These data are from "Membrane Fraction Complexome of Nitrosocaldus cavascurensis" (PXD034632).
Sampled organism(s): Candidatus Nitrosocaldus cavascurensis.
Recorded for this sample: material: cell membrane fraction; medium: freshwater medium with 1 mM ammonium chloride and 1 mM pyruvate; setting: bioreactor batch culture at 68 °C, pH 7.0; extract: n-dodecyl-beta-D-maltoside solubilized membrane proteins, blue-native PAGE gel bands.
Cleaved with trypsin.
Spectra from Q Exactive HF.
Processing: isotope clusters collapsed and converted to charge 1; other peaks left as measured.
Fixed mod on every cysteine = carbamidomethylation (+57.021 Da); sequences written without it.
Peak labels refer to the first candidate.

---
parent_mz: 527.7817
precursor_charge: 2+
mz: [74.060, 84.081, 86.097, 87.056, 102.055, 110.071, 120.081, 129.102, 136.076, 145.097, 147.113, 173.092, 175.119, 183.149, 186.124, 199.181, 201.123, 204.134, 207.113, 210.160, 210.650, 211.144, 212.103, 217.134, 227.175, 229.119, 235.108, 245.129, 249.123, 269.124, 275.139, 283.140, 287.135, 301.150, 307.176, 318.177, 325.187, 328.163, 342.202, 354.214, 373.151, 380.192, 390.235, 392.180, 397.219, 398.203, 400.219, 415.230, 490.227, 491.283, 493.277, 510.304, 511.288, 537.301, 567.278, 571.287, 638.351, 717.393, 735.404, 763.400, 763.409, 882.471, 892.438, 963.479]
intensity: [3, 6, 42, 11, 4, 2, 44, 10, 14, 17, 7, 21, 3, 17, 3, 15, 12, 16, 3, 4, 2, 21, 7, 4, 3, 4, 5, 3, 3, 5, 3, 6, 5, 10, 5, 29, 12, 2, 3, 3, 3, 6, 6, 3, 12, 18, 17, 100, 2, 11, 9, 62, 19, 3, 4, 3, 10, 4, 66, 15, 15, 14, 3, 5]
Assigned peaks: a1 at 74.060; imm. K-NH3 at 84.081; imm. F at 120.081; y1-H2O at 129.102; a2 at 145.097; y1 at 147.113; b2 at 173.092; y4 at 390.235; internal PFTGS at 490.227; y5 at 491.283; y6 at 638.351; y7-H2O at 717.393; y7 at 735.404; y8 at 882.471
Likeliest peptide: TAFPFTGSVK (0.99)
Share of listed intensity explained: 28%; From protein: Uncharacterized protein (NCAV_0277, A0A2K5APB1); Protein's organism: Candidatus Nitrosocaldus; Measured neutral mass: 1053.549 Da